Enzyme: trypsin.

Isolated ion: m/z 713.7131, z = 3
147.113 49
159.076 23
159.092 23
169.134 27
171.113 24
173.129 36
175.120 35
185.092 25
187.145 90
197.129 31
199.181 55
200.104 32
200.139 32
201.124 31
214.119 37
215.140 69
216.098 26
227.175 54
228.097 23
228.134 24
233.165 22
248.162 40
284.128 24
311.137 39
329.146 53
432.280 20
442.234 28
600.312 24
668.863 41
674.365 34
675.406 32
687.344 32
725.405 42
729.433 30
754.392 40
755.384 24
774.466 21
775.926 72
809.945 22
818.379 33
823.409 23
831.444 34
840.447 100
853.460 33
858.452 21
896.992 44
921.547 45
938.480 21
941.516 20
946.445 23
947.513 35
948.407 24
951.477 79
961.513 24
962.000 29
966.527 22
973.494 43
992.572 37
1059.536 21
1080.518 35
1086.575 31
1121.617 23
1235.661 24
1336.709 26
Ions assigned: 840.447 = y15^2+, 775.926 = y14^2+, 329.146 = b4-H2O, 147.113 = y1, 921.547 = y8, 896.992 = y16^2+, 725.405 = y13^2+, 668.863 = y12^2+, 248.162 = y2, 992.572 = y9, 947.513 = y17^2+, 831.444 = y15-H2O^2+, 675.406 = y6, 442.234 = b5-H2O, 1336.709 = y12, 1235.661 = y11, 228.097 = b3-H2O, 1121.617 = y10, 774.466 = y7, 432.280 = y4
Rank 1: SGTTLETLTNEAFVKDALTK
Est. probability: 99%
Modifications: none
Molecular formula: C93H155N23O34
Mass error: +3.2 ppm
Bonds covered: 15 of 19
Neutral mass: 2138.117 Da
Residues whose order the peaks leave open: S1-T3, K15-D16, A17-L18